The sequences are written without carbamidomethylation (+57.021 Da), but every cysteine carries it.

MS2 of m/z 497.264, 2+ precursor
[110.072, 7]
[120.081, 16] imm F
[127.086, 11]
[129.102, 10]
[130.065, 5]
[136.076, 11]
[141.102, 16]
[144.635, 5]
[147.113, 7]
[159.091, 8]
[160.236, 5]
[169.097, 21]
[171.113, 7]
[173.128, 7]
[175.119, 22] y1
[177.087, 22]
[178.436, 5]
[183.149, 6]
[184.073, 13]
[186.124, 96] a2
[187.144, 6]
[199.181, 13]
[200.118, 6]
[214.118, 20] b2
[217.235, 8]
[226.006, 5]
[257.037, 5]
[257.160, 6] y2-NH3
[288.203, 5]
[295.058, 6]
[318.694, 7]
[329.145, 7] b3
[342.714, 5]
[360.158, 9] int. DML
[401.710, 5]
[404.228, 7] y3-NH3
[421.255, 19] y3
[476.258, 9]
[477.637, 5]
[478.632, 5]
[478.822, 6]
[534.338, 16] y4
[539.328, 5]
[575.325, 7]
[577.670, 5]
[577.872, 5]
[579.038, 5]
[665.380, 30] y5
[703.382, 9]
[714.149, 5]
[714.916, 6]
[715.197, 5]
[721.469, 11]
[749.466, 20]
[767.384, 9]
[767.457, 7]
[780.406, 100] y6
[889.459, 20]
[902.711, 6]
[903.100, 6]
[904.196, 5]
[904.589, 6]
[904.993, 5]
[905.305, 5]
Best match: NVDMLFVR - confident, 99%
Modified residues: none
Bonds covered: 5 of 7
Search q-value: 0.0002
Species: Phaffia rhodozyma
Observed mass: 992.513 Da
Order not fixed by the main ion series: N1-V2, F6-V7

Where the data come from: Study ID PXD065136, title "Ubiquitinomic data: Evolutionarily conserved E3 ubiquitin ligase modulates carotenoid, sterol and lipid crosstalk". Biological source: Phaffia rhodozyma. The protease used was trypsin. The peptide ions were fragmented by HCD; the mass spectrometer was Q Exactive HF-X.